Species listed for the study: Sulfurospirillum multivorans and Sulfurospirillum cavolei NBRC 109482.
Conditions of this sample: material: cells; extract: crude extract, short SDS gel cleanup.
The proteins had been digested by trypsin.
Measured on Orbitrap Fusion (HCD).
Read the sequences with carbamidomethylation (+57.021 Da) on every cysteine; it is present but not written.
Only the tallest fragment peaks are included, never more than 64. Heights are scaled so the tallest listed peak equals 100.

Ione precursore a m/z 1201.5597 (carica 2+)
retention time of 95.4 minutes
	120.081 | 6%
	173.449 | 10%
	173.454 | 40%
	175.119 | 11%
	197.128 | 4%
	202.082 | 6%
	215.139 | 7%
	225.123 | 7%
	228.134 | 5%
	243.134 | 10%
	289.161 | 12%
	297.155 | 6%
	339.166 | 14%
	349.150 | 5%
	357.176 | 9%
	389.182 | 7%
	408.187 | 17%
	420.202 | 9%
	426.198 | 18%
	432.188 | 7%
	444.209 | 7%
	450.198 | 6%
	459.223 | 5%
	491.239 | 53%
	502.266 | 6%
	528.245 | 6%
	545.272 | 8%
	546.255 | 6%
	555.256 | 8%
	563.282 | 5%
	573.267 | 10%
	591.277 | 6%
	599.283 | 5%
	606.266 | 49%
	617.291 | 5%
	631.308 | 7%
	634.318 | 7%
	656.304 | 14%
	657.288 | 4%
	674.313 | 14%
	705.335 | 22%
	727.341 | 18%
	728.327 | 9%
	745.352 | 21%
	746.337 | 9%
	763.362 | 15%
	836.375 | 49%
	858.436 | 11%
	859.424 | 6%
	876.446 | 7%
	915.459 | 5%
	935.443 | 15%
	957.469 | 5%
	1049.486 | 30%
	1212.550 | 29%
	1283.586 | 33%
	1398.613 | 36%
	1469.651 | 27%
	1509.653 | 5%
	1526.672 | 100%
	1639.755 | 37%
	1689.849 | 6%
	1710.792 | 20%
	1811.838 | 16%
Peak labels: 175.119 y1+ +R | 289.161 y2+ +N | 420.202 y3+ +M | 491.239 y4+ +A | 606.266 y5+ +D | 705.335 y6+ +V | 836.375 y7+ +M | 935.443 y8+ +V | 1049.486 y9+ +N | 1212.550 y10+ +Y | 1283.586 y11+ +A | 1398.613 y12+ +D | 1469.651 y13+ +A | 1526.672 y14+ +G | 1639.755 y15+ +L | 1710.792 y16+ +A | 1811.838 y17+ +T | 243.134 b2+ +EL | 357.176 b3+ +N | 444.209 b4+ +S | 591.277 b5+ +F | 763.362 b7+ +TA | 876.446 b8+ +L | 1509.653 y14-NH3+ | 225.123 b2-H2O+ | 339.166 b3-H2O+ | 426.198 b4-H2O+ | 573.267 b5-H2O+ | 674.313 b6-H2O+ | 745.352 b7-H2O+ | 746.337 b7-NH3+ | 858.436 b8-H2O+ | 859.424 b8-NH3+ | 915.459 b9-H2O+ | 215.139 a2+ | 563.282 a5+ | 202.082 int NS | 228.134 int LN | 349.150 int NSF | 450.198 int NSFT | 120.081 F immonium
Proposed peptide: ELNSFTALGADAYNVMVDAMNR [99%]
Chemical formula: C102H160N28O35S2
Monoisotopic mass: 2401.1042 Da
Error: +0.3 ppm
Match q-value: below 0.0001
Measured neutral mass: 2401.105 Da
Order not shown by the fragments: E1-L2